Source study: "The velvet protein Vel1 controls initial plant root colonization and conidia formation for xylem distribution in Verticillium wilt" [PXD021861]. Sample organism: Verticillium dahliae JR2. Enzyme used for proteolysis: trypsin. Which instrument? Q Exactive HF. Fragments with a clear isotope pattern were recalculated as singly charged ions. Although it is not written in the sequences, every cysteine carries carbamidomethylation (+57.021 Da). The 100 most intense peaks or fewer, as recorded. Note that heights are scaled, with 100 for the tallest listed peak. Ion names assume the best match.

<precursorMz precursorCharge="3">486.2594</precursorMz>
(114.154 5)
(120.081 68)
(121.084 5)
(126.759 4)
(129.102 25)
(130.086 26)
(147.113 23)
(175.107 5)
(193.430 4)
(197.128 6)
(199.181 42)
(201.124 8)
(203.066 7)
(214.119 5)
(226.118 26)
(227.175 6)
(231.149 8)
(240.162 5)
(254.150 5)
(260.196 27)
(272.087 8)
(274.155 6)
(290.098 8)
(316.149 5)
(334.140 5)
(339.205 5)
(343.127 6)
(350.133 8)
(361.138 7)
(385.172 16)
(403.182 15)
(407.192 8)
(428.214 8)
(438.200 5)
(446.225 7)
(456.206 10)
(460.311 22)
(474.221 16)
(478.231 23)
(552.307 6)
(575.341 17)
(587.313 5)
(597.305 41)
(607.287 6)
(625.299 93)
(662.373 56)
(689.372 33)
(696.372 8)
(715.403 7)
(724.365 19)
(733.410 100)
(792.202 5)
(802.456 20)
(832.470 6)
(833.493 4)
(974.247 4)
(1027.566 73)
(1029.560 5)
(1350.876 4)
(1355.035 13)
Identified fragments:
- y7, 733.410
- b5, 625.299
- imm F, 120.081
- y6, 662.373
- internal LI-CO, 199.181
- a5, 597.305
- y2, 260.196
- y1-NH3, 130.086
- y1-H2O, 129.102
- b4, 478.231
- y1, 147.113
- y4, 460.311
- b6, 724.365
- y5, 575.341
- internal SDSL, 403.182
- internal YDA, 350.133
- internal SDS-H2O, 272.087
- internal SDS, 290.098
- a6, 696.372
- b3, 407.192
- internal SL, 201.124
- internal ASDS, 361.138
- internal SD, 203.066
- y7-H2O, 715.403
- internal LI, 227.175
- y8, 832.470
- b5-H2O, 607.287
- b2-H2O, 274.155
- internal DAF, 334.140
- imm F iso1, 121.084
- internal DSL, 316.149
Proposed sequence: KYDAFVASDSLIK - 99%
Mods: none
Chemical formula: C67H105N15O21
Matched intensity: 69%
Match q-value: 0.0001
Precursor neutral mass: 1455.756 Da
Residues the ladder does not order: K1-D3, S10-L11